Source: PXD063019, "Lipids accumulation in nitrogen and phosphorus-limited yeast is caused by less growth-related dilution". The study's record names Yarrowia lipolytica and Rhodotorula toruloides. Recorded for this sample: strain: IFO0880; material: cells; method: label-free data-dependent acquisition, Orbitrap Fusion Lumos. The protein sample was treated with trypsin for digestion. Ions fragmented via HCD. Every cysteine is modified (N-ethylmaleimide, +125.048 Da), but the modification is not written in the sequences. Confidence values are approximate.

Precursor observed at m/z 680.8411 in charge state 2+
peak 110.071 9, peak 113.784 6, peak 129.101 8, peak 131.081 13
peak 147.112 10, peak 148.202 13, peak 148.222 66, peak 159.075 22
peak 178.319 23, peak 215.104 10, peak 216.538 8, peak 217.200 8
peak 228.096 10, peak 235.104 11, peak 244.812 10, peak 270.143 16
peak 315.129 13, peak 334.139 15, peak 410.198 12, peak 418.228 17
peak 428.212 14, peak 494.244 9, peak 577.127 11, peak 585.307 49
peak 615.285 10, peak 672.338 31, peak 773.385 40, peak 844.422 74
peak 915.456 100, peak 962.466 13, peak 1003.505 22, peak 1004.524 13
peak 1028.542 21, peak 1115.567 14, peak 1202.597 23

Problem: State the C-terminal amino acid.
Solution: Lysine, symbol K.

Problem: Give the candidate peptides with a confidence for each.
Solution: SASSLAATSPCLK
Confidence: 0.99

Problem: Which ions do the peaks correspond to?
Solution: 147.112 (y1), 585.307 (y4), 672.338 (y5), 773.385 (y6), 844.422 (y7), 915.456 (y8), 1028.542 (y9), 1115.567 (y10), 1202.597 (y11), 159.075 (b2), 129.101 (y1-H2O), 228.096 (b3-H2O), 315.129 (b4-H2O), 428.212 (b5-H2O), 131.081 (a2)

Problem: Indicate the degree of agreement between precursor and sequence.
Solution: The m/z should be 680.8425 in theory, so the error is -2.0 ppm.

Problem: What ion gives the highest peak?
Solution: The peak at m/z 915.456 is assigned to y8, which represents the last 8 residues (AATSPCLK), charge 1+.